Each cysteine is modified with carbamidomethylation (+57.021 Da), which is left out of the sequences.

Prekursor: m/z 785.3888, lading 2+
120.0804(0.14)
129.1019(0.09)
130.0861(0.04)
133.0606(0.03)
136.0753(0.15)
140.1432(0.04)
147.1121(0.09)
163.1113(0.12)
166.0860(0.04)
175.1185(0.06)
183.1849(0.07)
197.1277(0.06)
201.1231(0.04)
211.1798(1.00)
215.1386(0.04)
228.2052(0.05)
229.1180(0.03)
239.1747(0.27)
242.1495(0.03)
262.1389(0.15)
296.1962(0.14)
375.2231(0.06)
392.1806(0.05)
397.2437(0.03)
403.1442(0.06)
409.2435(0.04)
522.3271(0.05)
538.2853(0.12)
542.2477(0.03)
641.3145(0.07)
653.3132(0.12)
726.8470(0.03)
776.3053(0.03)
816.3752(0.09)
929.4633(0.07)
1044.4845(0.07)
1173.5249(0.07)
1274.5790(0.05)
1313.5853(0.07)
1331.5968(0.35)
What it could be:
#1 [Delta:H(2)C(2)]-VLGTEDLYDYIDK [more likely than not]
Neutral mass: 1568.763 Da
Annotated peaks: y1 +K 147.1121; y2 +D 262.1389; y3 +I 375.2231; y4 +Y 538.2853; y5 +D 653.3132; y6 +Y 816.3752; y7 +L 929.4633; y8 +D 1044.4845; y9 +E 1173.5249; y10 +T 1274.5790; y11 +G 1331.5968; b2 +[Delta:H(2)C(2)]-VL 239.1747; b3 +G 296.1962; b4 +T 397.2437; b6 +ED 641.3145; y1-H2O 129.1019; y1-NH3 130.0861; y11-H2O 1313.5853; a2 211.1798; internal DL-CO 201.1231; internal DL 229.1180; internal DLY 392.1806; internal GTED 403.1442; imm(Y) 136.0753

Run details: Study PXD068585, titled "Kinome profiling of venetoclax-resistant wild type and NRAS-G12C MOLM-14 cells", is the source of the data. In terms of species, the sample is from Homo sapiens. Sample conditions: strain: MOLM-14; material: cells; genotype: NRAS G12C; extract: multiplexed kinase inhibitor bead enrichment. Proteolysis was carried out with trypsin. MS instrument: Q Exactive HF | fragmentation: HCD.